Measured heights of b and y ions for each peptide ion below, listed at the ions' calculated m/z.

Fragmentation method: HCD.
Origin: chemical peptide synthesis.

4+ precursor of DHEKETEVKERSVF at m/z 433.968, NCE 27
1. 166.086:100.0 <y1>
2. 253.093:33.3 <b2>
3. 320.140:8.3 <b5(2+)>
4. 370.664:4.2 <b6(2+)>
5. 382.136:12.5 <b3>
6. 383.216:8.3 <y6(2+)>
7. 432.751:33.3 <y7(2+)>
8. 435.185:16.7 <b7(2+)>
9. 451.245:8.3 <y11(3+)>
10. 461.228:8.3 <b11(3+)>
11. 490.239:25.0 <b12(3+)>
12. 494.260:12.5 <y12(3+)>
13. 497.272:8.3 <y8(2+)>
14. 510.231:4.2 <b4>
15. 523.262:66.7 <b13(3+)>
16. 539.946:4.2 <y13(3+)>
17. 547.796:29.2 <y9(2+)>
18. 612.317:12.5 <y10(2+)>
19. 637.330:20.8 <y5>
20. 765.425:4.2 <y6>

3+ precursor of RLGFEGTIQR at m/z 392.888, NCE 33
1. 175.119:76.0 <y1>
2. 208.634:3.0 <y3(2+)>
3. 270.192:9.0 <b2>
4. 303.178:71.0 <y2>
5. 327.214:94.0 <b3>
6. 416.262:53.0 <y3>
7. 474.282:100.0 <b4>
8. 517.309:18.0 <y4>
9. 574.331:55.0 <y5>
10. 603.325:25.0 <b5>
11. 660.346:21.0 <b6>
12. 703.373:6.0 <y6>
13. 761.394:6.0 <b7>

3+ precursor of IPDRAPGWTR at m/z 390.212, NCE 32
1. 175.119:13.0 <y1>
2. 276.167:3.0 <y2>
3. 308.664:2.0 <y5(2+)>
4. 422.233:28.0 <y7(2+)>
5. 462.246:3.0 <y3>
6. 479.746:25.0 <y8(2+)>
7. 519.267:9.0 <y4>
8. 528.273:100.0 <y9(2+)>
9. 616.320:12.0 <y5>
10. 687.357:8.0 <y6>

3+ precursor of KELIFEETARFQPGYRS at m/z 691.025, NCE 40
1. 106.050:20.0 <y1>
2. 258.145:36.0 <b2>
3. 262.151:12.0 <y2>
4. 371.229:28.0 <b3>
5. 482.236:8.0 <y4>
6. 541.281:8.0 <y9(2+)>
7. 579.289:76.0 <y5>
8. 591.804:28.0 <y10(2+)>
9. 656.326:40.0 <y11(2+)>
10. 707.347:16.0 <y6>
11. 720.847:28.0 <y12(2+)>
12. 794.381:100.0 <y13(2+)>
13. 850.923:56.0 <y14(2+)>
14. 854.416:40.0 <y7>
15. 907.465:68.0 <y15(2+)>
16. 971.987:40.0 <y16(2+)>

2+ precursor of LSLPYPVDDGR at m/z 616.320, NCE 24
1. 201.123:9.0 <b2>
2. 232.140:5.0 <y2>
3. 314.207:3.0 <b3>
4. 329.661:6.0 <y6(2+)>
5. 347.167:2.0 <y3>
6. 411.193:3.0 <y7(2+)>
7. 411.260:2.0 <b4>
8. 459.719:97.0 <y8(2+)>
9. 462.194:2.0 <y4>
10. 516.261:47.0 <y9(2+)>
11. 561.263:1.0 <y5>
12. 574.324:4.0 <b5>
13. 658.315:54.0 <y6>
14. 821.379:9.0 <y7>
15. 918.432:100.0 <y8>
16. 1031.516:3.0 <y9>
17. 1118.548:3.0 <y10>

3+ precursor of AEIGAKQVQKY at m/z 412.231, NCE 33
1. 182.081:38.5 <y1>
2. 201.087:100.0 <b2>
3. 310.176:71.4 <y2>
4. 397.232:16.5 <y6(2+)>
5. 432.751:9.9 <y7(2+)>
6. 438.235:13.2 <y3>
7. 461.261:73.6 <y8(2+)>
8. 517.803:26.4 <y9(2+)>
9. 537.303:19.8 <y4>
10. 582.325:4.4 <y10(2+)>
11. 665.362:17.6 <y5>
12. 793.457:14.3 <y6>
13. 864.494:6.6 <y7>
14. 921.515:33.0 <y8>

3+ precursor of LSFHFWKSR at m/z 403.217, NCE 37
1. 175.119:27.0 <y1>
2. 201.123:5.0 <b2>
3. 262.151:16.0 <y2>
4. 362.200:3.0 <y5(2+)>
5. 390.246:22.0 <y3>
6. 430.730:31.0 <y6(2+)>
7. 504.264:2.0 <y7(2+)>
8. 547.780:3.0 <y8(2+)>
9. 576.325:70.0 <y4>
10. 723.394:100.0 <y5>
11. 860.453:18.0 <y6>

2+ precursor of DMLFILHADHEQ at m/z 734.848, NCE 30
1. 147.076:54.0 <y1>
2. 247.075:96.0 <b2>
3. 360.159:100.0 <b3>
4. 413.178:18.0 <y3>
5. 507.227:42.0 <b4>
6. 528.205:15.0 <y4>
7. 555.272:18.0 <y9(2+)>
8. 599.242:32.0 <y5>
9. 620.311:15.0 <b5>
10. 661.814:10.0 <b11(2+)>
11. 736.301:59.0 <y6>
12. 849.385:67.0 <y7>
13. 962.469:38.0 <y8>
14. 1056.518:15.0 <b9>
15. 1109.537:39.0 <y9>
16. 1193.577:10.0 <b10>